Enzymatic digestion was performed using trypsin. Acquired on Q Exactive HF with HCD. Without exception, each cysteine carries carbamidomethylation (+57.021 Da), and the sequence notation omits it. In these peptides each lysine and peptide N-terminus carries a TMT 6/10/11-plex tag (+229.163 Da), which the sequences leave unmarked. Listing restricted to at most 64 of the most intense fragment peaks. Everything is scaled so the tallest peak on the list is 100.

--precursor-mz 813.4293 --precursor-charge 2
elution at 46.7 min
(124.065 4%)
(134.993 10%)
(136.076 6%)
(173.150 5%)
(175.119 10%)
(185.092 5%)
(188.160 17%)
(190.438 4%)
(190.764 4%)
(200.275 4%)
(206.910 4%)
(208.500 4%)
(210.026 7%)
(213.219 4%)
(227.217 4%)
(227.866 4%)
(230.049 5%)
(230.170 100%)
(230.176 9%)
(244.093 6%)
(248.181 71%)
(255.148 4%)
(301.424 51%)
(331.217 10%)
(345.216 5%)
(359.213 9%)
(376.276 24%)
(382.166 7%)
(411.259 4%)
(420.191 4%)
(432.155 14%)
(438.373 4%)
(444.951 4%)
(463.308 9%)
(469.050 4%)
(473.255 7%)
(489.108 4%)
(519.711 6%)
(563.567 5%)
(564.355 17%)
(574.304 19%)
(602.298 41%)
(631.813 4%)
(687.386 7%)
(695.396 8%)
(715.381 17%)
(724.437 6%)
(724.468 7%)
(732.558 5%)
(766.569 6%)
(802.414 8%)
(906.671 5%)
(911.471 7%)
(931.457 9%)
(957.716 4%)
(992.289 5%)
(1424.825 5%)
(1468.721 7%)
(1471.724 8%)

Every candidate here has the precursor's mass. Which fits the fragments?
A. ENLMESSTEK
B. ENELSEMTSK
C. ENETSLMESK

Answer B: ENELSEMTSK.

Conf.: 0.99
Annotation:
376.276: y1
463.308: y2
564.355: y3
695.396: y4
911.471: y6
359.213: b1
473.255: b2
602.298: b3
715.381: b4
802.414: b5
931.457: b6
331.217: a1
574.304: a3
687.386: a4
230.170: tag ion